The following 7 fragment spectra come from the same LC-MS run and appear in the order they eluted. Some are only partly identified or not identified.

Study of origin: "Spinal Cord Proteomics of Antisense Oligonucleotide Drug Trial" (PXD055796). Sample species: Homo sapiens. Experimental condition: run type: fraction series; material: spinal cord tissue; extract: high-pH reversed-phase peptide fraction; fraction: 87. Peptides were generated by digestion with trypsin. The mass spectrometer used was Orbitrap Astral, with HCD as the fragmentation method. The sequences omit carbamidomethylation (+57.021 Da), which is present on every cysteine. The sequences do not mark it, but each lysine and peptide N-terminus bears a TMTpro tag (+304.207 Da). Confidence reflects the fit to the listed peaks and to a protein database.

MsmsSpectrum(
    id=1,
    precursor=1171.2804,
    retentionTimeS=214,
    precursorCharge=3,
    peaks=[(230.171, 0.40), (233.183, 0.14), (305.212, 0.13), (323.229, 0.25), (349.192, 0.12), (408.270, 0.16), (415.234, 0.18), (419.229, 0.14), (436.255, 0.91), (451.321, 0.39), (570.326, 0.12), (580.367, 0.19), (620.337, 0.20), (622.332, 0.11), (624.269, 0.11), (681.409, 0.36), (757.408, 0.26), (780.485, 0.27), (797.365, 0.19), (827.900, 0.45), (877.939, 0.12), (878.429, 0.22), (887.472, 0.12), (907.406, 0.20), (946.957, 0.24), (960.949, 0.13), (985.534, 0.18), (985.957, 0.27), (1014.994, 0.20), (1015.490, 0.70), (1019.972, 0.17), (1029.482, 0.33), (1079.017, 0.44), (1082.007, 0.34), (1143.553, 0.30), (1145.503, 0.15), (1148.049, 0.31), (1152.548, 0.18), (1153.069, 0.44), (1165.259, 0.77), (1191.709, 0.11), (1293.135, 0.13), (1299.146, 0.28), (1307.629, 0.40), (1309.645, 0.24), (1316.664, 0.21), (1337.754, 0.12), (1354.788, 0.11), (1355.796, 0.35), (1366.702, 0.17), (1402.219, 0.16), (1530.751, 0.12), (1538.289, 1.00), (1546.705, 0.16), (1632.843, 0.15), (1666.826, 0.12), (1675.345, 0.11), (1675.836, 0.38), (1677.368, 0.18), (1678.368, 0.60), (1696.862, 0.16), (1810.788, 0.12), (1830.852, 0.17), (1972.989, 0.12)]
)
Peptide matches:
* MPSHQGAEQQQQQ[Deamidated]HHVFISQVVTEK at M+1 40%
* MPSHQ[Deamidated]GAEQQQQQHHVFISQVVTEK at M+1 30%
* MPSHQGAEQQ[Deamidated]QQQHHVFISQVVTEK at M+1 5%
* MPSHQGAEQ[Deamidated]QQQQHHVFISQVVTEK at M+1 5%
* anything else 20%
Neutral mass: 3510.819 Da (M+1 peak)
Interpreted peaks (best match): y1 = 451.321 | y2 = 580.367 | y3 = 681.409 | y4 = 780.485 | y9 = 1354.788 | y24²⁺ = 1538.289 | b1 = 436.255 | b3 = 620.337 | b4 = 757.408 | b12²⁺ = 827.900 | b14²⁺ = 960.949 | b15²⁺ = 1029.482 | b16²⁺ = 1079.017 | b17²⁺ = 1152.548 | b24²⁺ = 1530.751 | y9-NH3 = 1337.754 | b17-H2O²⁺ = 1143.553 | b20-H2O²⁺ = 1307.629 | prec-NH3³⁺ = 1165.259 | y9 iso1 = 1355.796

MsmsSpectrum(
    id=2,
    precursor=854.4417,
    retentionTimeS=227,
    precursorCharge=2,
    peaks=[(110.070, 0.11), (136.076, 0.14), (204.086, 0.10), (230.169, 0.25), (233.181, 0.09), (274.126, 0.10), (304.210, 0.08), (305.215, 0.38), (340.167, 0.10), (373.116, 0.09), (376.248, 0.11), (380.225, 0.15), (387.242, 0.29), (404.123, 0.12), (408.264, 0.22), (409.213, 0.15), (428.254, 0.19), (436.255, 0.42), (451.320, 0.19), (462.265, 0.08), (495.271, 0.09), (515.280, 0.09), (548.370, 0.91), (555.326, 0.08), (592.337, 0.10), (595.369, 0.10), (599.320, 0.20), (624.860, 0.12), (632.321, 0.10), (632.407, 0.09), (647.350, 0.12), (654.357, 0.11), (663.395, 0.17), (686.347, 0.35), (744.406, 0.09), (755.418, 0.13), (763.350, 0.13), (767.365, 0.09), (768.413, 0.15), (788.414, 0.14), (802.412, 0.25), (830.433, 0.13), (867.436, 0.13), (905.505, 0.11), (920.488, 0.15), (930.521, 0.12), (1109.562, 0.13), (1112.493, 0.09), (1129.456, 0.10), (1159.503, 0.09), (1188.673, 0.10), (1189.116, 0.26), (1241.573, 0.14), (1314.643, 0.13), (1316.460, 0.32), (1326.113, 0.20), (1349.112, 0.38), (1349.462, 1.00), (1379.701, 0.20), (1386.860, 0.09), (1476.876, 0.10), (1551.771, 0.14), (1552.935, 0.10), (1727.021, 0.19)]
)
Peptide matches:
* MYSTPCDPK at M+1 99%
Molecular formula: C62[13C]14H121N13[15N]4O22S2 | Backbone bonds with an ion: 7 of 8 | Neutral mass: 1706.869 Da (M+1 peak) | Order taken from the database: P5-C6
Interpreted peaks: y1 = 451.320 | y2 = 548.370 | y3 = 663.395 | y5 = 920.488 | b1 = 436.255 | b2 = 599.320 | b3 = 686.347 | b7 = 1159.503 | a1 = 408.264 | internal PCD = 373.116 | immonium Y = 136.076 | whole tag = 305.215

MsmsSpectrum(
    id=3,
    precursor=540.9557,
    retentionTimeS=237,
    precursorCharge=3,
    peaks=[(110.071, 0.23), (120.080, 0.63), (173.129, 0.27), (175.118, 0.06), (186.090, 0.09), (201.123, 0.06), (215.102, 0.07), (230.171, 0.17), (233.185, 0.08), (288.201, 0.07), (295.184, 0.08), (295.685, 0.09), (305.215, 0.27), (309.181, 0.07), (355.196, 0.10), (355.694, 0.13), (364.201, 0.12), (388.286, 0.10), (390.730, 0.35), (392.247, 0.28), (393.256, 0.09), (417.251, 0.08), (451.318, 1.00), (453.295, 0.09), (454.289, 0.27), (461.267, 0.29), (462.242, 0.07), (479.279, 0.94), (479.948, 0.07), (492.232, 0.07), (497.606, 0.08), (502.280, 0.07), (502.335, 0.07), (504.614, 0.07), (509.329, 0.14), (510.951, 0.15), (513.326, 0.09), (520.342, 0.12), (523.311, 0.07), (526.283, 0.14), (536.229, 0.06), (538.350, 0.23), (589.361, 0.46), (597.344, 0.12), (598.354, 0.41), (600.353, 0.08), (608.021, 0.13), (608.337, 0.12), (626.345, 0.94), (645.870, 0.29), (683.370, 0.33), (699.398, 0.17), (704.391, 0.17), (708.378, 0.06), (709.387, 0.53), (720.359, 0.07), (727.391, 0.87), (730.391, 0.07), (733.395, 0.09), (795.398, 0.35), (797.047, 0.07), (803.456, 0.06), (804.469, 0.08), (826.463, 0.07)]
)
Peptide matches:
* SSFTVD[Dehydrated]CSK 85%
* anything else 15%
Molecular formula: C58[13C]14H115N13[15N]4O22S | Precursor mass error: -1.3 ppm | Backbone bonds with an ion: 7 of 8 | Neutral mass: 1619.845 Da | Order taken from the database: D6-C7
Interpreted peaks: y1 = 451.318 | y2 = 538.350 | y4 = 795.398 | b1 = 392.247 | b2 = 479.279 | b3 = 626.345 | b4 = 727.391 | b5 = 826.463 | y2-H2O = 520.342 | b2-H2O = 461.267 | b3-H2O = 608.337 | b4-H2O = 709.387 | a3 = 598.354 | a4 = 699.398 | internal TV-CO = 173.129 | internal TV = 201.123 | immonium F = 120.080 | whole tag = 305.215

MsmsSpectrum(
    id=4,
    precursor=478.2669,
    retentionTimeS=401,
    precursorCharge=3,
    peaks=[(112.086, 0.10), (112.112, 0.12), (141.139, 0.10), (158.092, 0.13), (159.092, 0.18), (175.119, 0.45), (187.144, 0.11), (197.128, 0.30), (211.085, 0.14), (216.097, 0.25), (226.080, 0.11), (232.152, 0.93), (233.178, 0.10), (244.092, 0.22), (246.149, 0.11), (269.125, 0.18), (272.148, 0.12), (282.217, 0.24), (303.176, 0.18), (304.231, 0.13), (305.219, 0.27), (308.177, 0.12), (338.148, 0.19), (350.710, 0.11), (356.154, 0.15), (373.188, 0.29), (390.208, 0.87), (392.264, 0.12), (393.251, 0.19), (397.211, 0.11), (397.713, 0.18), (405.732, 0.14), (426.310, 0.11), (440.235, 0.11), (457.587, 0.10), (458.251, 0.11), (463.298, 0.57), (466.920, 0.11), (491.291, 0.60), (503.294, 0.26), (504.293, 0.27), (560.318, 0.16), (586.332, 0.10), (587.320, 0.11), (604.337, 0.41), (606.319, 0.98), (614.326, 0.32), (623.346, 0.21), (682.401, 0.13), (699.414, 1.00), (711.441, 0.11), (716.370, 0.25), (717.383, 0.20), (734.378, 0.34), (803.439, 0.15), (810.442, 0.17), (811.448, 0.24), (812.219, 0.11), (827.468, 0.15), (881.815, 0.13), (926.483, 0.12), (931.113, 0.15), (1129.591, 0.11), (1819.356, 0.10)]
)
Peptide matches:
* WDQLT[Dehydrated]LSQR 35%
* anything else 65%
Neutral mass: 1431.779 Da
Interpreted peaks: y1 = 175.119 | y2 = 303.176 | y3 = 390.208 | y4 = 503.294 | y5 = 586.332 | y6 = 699.414 | y7 = 827.468 | b1 = 491.291 | b2 = 606.319 | b3 = 734.378 | y1-NH3 = 158.092 | y3-NH3 = 373.188 | y7-NH3 = 810.442 | y7-NH3²⁺ = 405.732 | b3-H2O = 716.370 | a1 = 463.298 | internal LT[Dehydrated] = 197.128 | internal SQ = 216.097 | internal DQ = 244.092 | immonium R-NH3 = 112.086 | immonium W = 159.092

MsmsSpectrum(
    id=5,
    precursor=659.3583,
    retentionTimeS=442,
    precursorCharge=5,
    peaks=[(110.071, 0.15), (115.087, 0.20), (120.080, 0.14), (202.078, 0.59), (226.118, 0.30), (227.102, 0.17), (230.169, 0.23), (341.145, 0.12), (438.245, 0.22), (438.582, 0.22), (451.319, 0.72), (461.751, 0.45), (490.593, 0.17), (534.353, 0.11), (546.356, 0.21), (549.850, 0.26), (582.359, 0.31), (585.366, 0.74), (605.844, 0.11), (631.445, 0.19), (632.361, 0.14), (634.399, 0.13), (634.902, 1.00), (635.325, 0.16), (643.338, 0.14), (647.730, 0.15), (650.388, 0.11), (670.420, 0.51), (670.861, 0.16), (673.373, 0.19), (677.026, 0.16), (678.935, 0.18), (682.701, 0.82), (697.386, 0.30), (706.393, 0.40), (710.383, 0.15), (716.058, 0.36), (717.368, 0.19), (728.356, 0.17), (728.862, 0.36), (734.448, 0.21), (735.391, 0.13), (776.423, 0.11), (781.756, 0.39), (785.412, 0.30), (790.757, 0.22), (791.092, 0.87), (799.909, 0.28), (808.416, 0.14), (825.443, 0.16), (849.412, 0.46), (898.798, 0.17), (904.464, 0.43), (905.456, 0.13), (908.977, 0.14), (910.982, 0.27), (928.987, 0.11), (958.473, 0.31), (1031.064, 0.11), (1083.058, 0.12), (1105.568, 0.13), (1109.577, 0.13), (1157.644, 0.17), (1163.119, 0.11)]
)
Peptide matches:
* VLRPQVTAVAQQNQGEVPEPQDMK plus a sodium ion in place of a proton (+21.982 Da), site not determined 90%
Neutral mass: 3291.755 Da
Interpreted peaks: y1 = 451.319 | y2 = 582.359 | y3 = 697.386 | y4 = 825.443 | y5²⁺ = 461.751 | y8²⁺ = 635.325 | y10²⁺ = 728.356 | y12²⁺ = 849.412 | b7²⁺ = 549.850 | b8²⁺ = 585.366 | b9²⁺ = 634.902 | b10²⁺ = 670.420 | b11²⁺ = 734.448 | y4-NH3 = 808.416 | internal PQD = 341.145

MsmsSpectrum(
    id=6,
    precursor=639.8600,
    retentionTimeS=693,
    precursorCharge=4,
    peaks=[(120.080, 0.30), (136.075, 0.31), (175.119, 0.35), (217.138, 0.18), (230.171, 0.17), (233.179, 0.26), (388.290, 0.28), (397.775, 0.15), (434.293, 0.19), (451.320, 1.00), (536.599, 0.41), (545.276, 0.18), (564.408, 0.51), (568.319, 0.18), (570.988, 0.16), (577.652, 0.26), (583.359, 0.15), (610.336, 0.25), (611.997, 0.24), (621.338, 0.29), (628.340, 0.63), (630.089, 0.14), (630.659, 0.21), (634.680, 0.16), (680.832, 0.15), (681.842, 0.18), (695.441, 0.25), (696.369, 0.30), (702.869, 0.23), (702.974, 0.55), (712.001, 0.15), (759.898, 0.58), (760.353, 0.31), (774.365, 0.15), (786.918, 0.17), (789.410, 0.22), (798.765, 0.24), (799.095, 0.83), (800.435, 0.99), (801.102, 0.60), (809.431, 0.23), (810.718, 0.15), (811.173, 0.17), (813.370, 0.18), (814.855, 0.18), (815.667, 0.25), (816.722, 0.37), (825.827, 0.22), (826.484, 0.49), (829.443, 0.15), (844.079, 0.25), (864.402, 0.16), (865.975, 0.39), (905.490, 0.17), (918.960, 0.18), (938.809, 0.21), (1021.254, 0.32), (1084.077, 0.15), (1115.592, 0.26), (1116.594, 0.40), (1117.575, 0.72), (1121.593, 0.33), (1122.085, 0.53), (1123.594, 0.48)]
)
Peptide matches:
* GKIEEDSEVLMMIK with a sodium ion in place of a proton (+21.982 Da); the site is not settled 90%
Neutral mass: 2555.411 Da
Interpreted peaks: y1 = 451.320 | y2 = 564.408 | y3 = 695.441 | y4 = 826.484 | y9²⁺ = 696.369 | b2²⁺ = 397.775 | b5²⁺ = 583.359 | b8²⁺ = 759.898 | b9²⁺ = 809.431 | b10²⁺ = 865.975 | y1-NH3 = 434.293 | b9-H2O²⁺ = 800.435

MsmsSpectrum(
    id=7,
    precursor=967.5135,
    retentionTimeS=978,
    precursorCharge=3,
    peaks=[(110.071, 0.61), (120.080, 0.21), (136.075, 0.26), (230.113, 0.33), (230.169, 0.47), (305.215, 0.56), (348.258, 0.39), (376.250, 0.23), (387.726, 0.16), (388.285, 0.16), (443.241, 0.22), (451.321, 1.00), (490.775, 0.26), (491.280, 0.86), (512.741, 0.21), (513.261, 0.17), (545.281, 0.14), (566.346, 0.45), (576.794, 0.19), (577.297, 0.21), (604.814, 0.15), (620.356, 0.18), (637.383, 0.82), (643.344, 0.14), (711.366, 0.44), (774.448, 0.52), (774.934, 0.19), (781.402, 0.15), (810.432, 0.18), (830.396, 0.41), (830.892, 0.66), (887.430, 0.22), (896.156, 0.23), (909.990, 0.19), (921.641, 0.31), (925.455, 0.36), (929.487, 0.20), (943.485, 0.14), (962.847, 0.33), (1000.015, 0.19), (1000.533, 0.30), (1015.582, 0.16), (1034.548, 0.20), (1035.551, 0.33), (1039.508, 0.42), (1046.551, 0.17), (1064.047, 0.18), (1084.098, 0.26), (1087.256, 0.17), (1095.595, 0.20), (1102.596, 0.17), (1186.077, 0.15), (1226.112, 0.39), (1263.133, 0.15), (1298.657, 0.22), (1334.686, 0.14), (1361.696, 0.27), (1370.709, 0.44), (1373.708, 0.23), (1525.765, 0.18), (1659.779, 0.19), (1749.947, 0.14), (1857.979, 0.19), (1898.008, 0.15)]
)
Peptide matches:
* ADGYVDNLAEAVDLLLQHADK + a sodium ion in place of a proton (+21.982 Da) (site open) 90%
Neutral mass: 2899.519 Da
Interpreted peaks: y1 = 451.321 | y2 = 566.346 | y3 = 637.383 | y4 = 774.448 | y4²⁺ = 387.726 | y6 = 1015.582 | y11²⁺ = 774.934 | y17²⁺ = 1095.595 | y20²⁺ = 1263.133 | b1 = 376.250 | b2 = 491.280 | b4 = 711.366 | b5 = 810.432 | b6 = 925.455 | b7 = 1039.508 | b13 = 1659.779 | y3-NH3 = 620.356 | y5-NH3²⁺ = 443.241 | a1 = 348.258 | immonium H = 110.071 | immonium Y = 136.075 | whole tag = 305.215